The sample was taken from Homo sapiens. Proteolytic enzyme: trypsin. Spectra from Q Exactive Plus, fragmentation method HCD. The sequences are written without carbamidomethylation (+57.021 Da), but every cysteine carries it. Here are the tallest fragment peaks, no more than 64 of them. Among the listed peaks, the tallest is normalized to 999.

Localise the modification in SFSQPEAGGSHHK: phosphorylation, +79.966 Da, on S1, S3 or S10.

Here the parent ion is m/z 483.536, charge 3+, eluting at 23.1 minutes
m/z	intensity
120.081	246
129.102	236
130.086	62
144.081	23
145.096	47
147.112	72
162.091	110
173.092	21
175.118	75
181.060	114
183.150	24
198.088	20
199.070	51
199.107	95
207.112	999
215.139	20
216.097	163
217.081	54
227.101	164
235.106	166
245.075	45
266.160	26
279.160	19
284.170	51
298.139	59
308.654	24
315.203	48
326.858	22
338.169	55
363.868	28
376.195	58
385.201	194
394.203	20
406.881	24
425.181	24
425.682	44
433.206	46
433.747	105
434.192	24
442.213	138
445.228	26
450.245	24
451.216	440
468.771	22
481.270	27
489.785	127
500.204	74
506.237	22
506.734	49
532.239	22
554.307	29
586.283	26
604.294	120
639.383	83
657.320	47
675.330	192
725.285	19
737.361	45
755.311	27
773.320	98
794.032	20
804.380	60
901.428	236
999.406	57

Judged by y9++ at 500.204, y7 at 773.320 and y9 at 999.406, the fit is to S10 and not to S3. Evidence: b2 at 235.106, y9++ at 500.204 and y7 at 773.320. Fits S10. Does not fit S1. Site: S10. Peptide: SFSQPEAGGS(+79.97)HHK.

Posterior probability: 0.99
Marked peaks: {"207.112": "a2", "451.216": "y9-H3PO4++", "120.081": "immonium F", "901.428": "y9-H3PO4", "129.102": "y1-H2O", "675.330": "y7-H3PO4", "235.106": "b2", "227.101": "int. PE", "216.097": "int. SQ", "604.294": "y6-H3PO4", "773.320": "y7", "199.107": "int. PE-CO", "500.204": "y9++", "147.112": "y1", "130.086": "y1-NH3", "804.380": "y8-H3PO4", "298.139": "int. PEA", "999.406": "y9", "338.169": "y7-H3PO4++", "284.170": "y2", "266.160": "y2-H2O", "198.088": "int. SQ-H2O"}